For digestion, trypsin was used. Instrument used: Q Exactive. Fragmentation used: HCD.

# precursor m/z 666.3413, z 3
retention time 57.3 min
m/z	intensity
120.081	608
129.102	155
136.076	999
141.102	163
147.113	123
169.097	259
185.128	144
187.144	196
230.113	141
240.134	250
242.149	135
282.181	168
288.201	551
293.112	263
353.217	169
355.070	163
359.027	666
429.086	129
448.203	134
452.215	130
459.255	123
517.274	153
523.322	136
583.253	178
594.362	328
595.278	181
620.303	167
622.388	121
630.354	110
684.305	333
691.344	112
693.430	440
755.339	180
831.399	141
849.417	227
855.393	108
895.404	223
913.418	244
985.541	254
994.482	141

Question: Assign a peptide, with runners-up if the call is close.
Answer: APAILQVYEVGTATMM(+15.99)ASK (prob. 95%); else APAILQVYEVGTATM(+15.99)MASK (prob. 5%)

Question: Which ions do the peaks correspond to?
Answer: 147.113 is y1 | 452.215 is y4 | 583.253 is y5 | 684.305 is y6 | 755.339 is y7 | 913.418 is y9 | 169.097 is b2 | 240.134 is b3 | 353.217 is b4 | 594.362 is b6 | 693.430 is b7 | 985.541 is b9 | 129.102 is y1-H2O | 620.303 is y6-CH4SO | 691.344 is y7-CH4SO | 849.417 is y9-CH4SO | 895.404 is y9-H2O | 448.203 is y9-H2O^2+ | 994.482 is y10-H2O | 141.102 is a2 | 185.128 is internal-AI | 230.113 is internal-GTA | 242.149 is internal-LQ | 282.181 is internal-PAI | 293.112 is internal-YE | 523.322 is internal-PAILQ | 622.388 is internal-PAILQV | 136.076 is imm. Y

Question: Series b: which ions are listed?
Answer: b2, b3, b4, b6, b7 and b9.

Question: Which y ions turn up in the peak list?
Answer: y1, y4, y5, y6, y7 and y9.

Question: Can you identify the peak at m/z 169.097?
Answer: Peak at m/z 169.097, assigned b2: the first 2 residues (AP), charge 1+.